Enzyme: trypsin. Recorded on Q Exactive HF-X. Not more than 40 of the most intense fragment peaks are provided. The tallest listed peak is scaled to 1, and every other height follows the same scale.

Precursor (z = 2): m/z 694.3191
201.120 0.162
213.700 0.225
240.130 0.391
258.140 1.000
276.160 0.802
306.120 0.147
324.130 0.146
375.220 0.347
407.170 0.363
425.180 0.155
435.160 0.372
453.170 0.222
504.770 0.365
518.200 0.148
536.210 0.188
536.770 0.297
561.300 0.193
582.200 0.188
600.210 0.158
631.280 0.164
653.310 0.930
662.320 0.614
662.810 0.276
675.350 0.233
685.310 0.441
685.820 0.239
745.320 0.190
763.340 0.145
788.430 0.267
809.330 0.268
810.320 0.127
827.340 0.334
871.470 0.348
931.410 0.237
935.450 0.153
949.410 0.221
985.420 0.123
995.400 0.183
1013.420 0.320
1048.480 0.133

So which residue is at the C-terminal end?
That is lysine (K).

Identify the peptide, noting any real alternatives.
EGEHM[Oxidation]INWVEK [confident, 99%]

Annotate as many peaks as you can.
y2: 276.16
y3: 375.22
y4: 561.30
y5: 675.35
y6: 788.43
y7: 935.45
y8++: 536.77
b4: 453.17
b5: 600.21
b7: 827.34
b8: 1013.42
y2-H2O: 258.14
y7-CH4SO: 871.47
y8-CH4SO++: 504.77
b4-H2O: 435.16
b5-CH4SO: 536.21
b5-H2O: 582.20
b7-CH4SO: 763.34
b7-H2O: 809.33
b7-NH3: 810.32
b8-H2O: 995.40
a4: 425.18
a8: 985.42
p-CH4SO++: 662.32
p-H2O++: 685.31
int. GEH-H2O: 306.12
int. GEH: 324.13

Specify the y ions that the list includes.
y2, y3, y4, y5, y6, y7 and y8.